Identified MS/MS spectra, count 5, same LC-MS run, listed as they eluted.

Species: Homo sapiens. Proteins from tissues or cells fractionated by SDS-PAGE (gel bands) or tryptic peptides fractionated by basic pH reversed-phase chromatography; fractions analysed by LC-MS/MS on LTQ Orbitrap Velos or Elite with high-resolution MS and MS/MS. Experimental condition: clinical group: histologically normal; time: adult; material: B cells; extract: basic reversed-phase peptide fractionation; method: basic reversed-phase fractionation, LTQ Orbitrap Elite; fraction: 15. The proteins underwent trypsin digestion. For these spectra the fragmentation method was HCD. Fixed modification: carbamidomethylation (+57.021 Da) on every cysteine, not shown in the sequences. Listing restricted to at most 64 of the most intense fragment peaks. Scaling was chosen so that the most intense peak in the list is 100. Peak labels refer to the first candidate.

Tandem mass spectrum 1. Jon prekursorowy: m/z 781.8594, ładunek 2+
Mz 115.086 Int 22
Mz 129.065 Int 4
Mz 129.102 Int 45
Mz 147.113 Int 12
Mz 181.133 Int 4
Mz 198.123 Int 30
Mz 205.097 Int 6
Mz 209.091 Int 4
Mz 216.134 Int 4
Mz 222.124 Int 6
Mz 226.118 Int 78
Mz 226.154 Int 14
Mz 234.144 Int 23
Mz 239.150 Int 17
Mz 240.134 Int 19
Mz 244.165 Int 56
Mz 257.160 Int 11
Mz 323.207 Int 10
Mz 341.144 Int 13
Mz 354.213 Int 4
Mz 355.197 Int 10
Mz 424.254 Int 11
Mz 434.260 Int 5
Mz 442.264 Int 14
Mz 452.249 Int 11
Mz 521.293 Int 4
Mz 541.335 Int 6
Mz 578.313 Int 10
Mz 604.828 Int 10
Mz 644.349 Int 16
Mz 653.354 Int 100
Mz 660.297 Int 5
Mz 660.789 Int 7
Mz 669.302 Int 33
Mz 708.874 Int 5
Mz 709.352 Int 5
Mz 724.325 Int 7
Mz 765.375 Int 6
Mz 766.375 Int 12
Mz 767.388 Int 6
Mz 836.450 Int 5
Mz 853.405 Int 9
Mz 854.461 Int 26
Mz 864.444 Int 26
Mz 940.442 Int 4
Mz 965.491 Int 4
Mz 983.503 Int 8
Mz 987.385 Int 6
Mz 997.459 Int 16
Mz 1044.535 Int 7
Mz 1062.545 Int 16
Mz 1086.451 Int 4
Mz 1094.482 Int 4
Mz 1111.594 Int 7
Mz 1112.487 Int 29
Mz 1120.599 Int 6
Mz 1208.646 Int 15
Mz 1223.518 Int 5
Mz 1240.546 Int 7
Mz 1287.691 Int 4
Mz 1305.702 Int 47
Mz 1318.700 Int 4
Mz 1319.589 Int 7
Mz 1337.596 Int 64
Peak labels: 129.10: y1-H2O, 147.11: y1, 198.12: a2, 209.09: b2-NH3, 216.13: y2-H2O, 226.12: b2, 234.14: y2, 341.14: int PQN[Deamidated], 434.26: y4, 521.29: y5, 578.31: y6, 660.30: y14-H2O^2, 660.79: y14-NH3^2, 669.30: y14^2, 709.35: y7, 724.33: y15-H2O^2, 766.38: y8, 853.41: y9, 940.44: y10, 997.46: y11, 1094.48: y12-H2O, 1112.49: y12, 1223.52: y13-NH3, 1240.55: y13, 1319.59: y14-H2O, 1337.60: y14
Candidate sequences:
1) PQPQN[Deamidated]GSSGMGSTVSK | secure
Modifications: deamidation on N5
Formula: C62H103N19O26S
Precursor mass error: +0.0 ppm
Neutral mass: 1561.704 Da

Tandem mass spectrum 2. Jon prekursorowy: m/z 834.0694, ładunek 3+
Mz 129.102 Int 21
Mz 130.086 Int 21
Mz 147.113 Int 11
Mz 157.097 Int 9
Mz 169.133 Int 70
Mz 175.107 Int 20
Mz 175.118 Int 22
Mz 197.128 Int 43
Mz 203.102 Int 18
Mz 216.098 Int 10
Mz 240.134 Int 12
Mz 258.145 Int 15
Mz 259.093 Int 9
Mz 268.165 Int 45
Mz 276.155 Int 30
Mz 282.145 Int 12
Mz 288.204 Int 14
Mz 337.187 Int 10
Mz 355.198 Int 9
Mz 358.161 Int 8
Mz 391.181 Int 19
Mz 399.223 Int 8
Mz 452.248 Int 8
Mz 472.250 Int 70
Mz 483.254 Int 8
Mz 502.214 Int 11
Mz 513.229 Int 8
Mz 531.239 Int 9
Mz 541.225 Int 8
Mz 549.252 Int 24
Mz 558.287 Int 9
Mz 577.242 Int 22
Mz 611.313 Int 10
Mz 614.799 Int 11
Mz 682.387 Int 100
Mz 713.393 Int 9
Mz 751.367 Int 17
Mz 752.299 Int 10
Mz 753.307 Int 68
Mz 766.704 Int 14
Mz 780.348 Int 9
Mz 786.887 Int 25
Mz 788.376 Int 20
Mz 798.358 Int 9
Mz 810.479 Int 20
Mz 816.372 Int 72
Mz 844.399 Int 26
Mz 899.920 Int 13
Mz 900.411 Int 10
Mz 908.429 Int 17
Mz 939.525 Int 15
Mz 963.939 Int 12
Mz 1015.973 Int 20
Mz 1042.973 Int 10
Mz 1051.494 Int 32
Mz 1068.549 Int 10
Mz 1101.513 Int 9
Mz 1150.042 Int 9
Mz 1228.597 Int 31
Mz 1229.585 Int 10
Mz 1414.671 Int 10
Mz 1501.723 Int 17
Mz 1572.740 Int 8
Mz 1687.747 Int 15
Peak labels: 169.13: int PV-CO, 175.11: a2, 175.12: y1, 197.13: int PV, 203.10: b2, 216.10: int SQ, 240.13: int EK-H2O, 258.15: int EK, 259.09: int EE, 268.17: int PVA, 282.15: b3-H2O, 337.19: int EKP-H2O, 355.20: int EKP, 399.22: b4, 452.25: b5-H2O, 472.25: y4, 483.25: int PVASQ, 611.31: int PVASQQ, 614.80: y10^2, 682.39: y6, 751.37: y13^2, 766.70: y21^3, 786.89: y14^2, 810.48: y7, 844.40: y15^2, 899.92: y16-NH3^2, 908.43: y16^2, 939.53: y8, 963.94: y17-NH3^2, 1015.97: y18^2, 1042.97: y19-NH3^2, 1051.49: y19^2, 1228.60: y10, 1501.72: y13
Candidate sequences:
1) TTPVASQQN[Deamidated]ASSVCEEKPIPAER | probable
2) TTPVASQQ[Deamidated]NASSVCEEKPIPAER | outside chance
Too few site-determining ions to place the modification firmly.
Modifications: deamidation on N9
Formula: C103H170N30O40S
Precursor mass error: -1.9 ppm
Neutral mass: 2499.186 Da

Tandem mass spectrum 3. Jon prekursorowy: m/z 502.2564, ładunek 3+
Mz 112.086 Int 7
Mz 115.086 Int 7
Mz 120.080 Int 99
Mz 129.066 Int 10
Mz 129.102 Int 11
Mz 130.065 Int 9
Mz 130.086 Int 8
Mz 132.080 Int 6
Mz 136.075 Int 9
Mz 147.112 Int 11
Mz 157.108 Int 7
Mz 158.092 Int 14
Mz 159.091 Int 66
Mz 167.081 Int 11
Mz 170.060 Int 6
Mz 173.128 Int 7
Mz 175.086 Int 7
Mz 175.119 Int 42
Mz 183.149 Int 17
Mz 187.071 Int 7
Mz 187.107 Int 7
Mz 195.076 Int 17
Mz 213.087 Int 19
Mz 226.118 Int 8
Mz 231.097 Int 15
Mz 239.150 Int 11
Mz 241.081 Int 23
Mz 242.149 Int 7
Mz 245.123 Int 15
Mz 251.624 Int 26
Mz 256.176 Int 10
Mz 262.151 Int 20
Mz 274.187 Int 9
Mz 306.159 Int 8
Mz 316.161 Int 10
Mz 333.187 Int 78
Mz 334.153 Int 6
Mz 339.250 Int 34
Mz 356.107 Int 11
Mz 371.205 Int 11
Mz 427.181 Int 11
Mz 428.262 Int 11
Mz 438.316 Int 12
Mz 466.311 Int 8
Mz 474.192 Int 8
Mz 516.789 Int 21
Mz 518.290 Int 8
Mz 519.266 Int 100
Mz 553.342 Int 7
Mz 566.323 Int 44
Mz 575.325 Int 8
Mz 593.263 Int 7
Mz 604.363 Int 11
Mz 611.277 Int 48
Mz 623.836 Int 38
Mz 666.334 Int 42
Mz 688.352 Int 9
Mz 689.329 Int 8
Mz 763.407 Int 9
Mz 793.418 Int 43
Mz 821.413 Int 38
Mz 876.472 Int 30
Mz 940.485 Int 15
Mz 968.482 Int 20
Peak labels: 112.09: Imm-R-NH3, 120.08: Imm-F, 157.11: y1-H2O, 158.09: y1-NH3, 159.09: Imm-W, 175.12: y1, 231.10: a2, 241.08: b2-H2O, 245.12: y2-NH3, 251.62: y4-NH3^2, 256.18: int VR, 262.15: y2, 306.16: int FW-CO, 316.16: y3-NH3, 333.19: y3, 334.15: int FW, 356.11: b3-H2O, 371.21: int DVR, 466.31: int VRPI, 516.79: y8^2, 519.27: y4, 566.32: y9^2, 611.28: b5-H2O, 623.84: y10^2, 666.33: y5, 688.35: y11^2, 821.41: b7-H2O, 876.47: y7, 968.48: b8-H2O
Candidate sequences:
1) EEDVRPIFWASR | secure
Modifications: none
Formula: C68H101N19O20
Precursor mass error: +0.2 ppm
Neutral mass: 1503.747 Da

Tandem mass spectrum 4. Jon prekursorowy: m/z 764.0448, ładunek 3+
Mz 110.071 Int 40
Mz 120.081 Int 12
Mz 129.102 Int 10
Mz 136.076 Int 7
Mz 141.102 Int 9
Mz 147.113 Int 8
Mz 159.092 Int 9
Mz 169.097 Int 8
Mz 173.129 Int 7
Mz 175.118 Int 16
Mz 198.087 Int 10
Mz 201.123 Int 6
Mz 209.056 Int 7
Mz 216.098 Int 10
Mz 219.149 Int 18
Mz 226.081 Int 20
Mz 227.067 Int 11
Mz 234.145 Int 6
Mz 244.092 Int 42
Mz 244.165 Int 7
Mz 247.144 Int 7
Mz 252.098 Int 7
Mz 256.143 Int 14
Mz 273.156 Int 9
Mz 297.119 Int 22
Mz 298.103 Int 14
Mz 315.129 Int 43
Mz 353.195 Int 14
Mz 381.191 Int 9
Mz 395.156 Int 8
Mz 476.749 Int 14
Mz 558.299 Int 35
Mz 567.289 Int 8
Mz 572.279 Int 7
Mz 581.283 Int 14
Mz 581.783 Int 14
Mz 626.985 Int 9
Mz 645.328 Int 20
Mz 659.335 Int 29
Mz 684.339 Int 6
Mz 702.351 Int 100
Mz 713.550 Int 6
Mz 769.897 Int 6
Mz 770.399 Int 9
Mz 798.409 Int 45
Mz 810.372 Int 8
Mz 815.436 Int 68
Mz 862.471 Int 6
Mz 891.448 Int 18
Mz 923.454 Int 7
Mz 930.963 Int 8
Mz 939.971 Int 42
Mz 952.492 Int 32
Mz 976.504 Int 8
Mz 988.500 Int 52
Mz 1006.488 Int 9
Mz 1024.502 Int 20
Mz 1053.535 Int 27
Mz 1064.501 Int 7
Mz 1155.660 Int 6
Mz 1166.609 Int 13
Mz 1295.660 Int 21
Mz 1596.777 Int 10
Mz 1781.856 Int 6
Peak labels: 110.07: Imm-H, 141.10: int AP-CO, 159.09: Imm-W, 169.10: int AP, 175.12: y1, 216.10: a2, 226.08: b2-H2O, 227.07: b2-NH3, 244.09: b2, 297.12: b3-H2O, 298.10: b3-NH3, 315.13: b3, 381.19: int PPW, 395.16: b4-NH3, 476.75: y9^2, 558.30: y5, 645.33: y6, 659.34: y19^3, 684.34: y7-H2O, 702.35: y7, 769.90: y15^2, 770.40: y15^2 iso1, 798.41: y16^2, 815.44: y8, 891.45: y17^2, 930.96: y18-H2O^2, 939.97: y18^2, 952.49: y9, 988.50: y19^2, 1053.54: y10, 1295.66: y12
Candidate sequences:
1) QDAPPWGSGVELTHLGSPSAQR | secure
Modifications: none
Formula: C99H152N30O33
Precursor mass error: -0.5 ppm
Neutral mass: 2289.113 Da

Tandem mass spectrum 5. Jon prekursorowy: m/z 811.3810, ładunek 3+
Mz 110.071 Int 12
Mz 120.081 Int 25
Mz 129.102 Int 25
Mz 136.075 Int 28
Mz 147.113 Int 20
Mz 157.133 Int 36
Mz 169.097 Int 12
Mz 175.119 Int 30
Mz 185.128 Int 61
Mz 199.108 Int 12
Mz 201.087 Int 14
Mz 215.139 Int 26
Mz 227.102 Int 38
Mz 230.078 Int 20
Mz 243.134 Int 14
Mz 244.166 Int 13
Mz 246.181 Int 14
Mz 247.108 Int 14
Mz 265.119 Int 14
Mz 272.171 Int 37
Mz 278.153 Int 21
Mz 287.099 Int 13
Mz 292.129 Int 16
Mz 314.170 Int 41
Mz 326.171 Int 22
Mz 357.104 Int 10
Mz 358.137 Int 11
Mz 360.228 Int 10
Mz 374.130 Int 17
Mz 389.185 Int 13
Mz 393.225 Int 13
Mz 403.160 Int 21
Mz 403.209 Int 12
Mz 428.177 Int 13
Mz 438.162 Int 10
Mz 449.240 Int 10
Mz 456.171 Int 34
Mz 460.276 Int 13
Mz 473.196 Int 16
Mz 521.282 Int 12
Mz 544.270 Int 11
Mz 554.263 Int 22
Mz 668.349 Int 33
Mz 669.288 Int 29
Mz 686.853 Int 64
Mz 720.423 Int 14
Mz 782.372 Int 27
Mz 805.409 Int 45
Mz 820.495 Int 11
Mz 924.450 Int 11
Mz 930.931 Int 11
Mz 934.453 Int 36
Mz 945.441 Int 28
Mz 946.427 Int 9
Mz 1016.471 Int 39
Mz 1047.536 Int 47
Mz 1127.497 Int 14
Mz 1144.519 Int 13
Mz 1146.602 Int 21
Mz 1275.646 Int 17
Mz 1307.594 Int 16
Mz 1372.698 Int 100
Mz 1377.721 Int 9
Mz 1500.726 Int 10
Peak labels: 110.07: Imm-H, 120.08: Imm-F, 169.10: int AP, 175.12: y1, 199.11: int PE-CO, 215.14: int LE-CO, 227.10: int PE, 230.08: int ND, 243.13: int LE, 287.10: int NDG, 326.17: int PEV, 358.14: int NDGA, 374.13: int N[Deamidated]GSN, 393.23: y3, 403.21: y6^2, 456.17: b5-NH3, 473.20: b5, 521.28: y4, 668.35: y5, 686.85: y11^2, 805.41: y6, 930.93: y16^2, 934.45: y7, 1047.54: y8, 1146.60: y9, 1275.65: y10, 1372.70: y11
Candidate sequences:
1) VN[Deamidated]GSNVMNDGAPEVLEHFQAFR | probable
2) VNGSN[Deamidated]VMNDGAPEVLEHFQAFR | outside chance
Too few site-determining ions to place the modification firmly.
Modifications: deamidation on N2
Formula: C105H158N30O35S
Precursor mass error: -0.6 ppm
Neutral mass: 2431.121 Da